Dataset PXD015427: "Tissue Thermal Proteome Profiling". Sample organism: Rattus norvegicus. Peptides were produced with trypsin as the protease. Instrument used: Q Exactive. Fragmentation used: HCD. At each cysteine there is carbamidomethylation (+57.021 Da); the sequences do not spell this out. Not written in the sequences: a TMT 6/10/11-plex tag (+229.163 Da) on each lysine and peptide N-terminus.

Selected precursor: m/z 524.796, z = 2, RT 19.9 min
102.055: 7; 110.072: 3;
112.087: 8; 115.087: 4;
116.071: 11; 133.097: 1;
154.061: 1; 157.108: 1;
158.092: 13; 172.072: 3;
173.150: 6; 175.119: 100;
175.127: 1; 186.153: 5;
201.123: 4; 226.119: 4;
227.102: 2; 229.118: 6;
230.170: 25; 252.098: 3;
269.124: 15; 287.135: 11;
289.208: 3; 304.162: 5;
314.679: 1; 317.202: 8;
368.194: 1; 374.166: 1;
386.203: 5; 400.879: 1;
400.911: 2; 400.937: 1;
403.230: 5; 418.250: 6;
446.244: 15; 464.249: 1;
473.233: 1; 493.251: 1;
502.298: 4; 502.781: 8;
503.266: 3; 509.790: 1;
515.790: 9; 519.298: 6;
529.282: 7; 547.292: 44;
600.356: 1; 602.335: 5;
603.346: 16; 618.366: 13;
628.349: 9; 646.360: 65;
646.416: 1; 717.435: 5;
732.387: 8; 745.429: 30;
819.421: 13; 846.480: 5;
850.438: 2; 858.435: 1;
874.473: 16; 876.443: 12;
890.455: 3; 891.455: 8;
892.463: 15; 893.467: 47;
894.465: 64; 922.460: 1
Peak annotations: y1 +R = 175.119, y2 +E = 304.162, y3 +V = 403.230, y4 +V = 502.298, y5 +T = 603.346, y6 +E = 732.387, b1 +S = 317.202, b2 +E = 446.244, b3 +T = 547.292, b4 +V = 646.360, b5 +V = 745.429, b6 +E = 874.473, y1-H2O = 157.108, y1-NH3 = 158.092, y2-NH3 = 287.135, y3-NH3 = 386.203, b3-H2O = 529.282, b4-H2O = 628.349, a1 = 289.208, a2 = 418.250, a3 = 519.298, a4 = 618.366, a5 = 717.435, a6 = 846.480, prec-H2O²⁺ = 515.790, internal TV = 201.123, internal VE = 229.118, immonium E = 102.055, immonium R-NH3 = 112.087, cleaved tag = 230.170
Peptide call: SETVVER (0.99)
Molecular formula: C41[13C]4H78N11[15N]O16; Intensity explained: 64%; Backbone bonds with an ion: 6 of 6; Protein: Plexin-B2 (Plxnb2, A6K7K6); Protein positions: 1396-1402; Organism: Rattus norvegicus; Measured neutral mass: 1047.577 Da; Residues the ladder does not order: none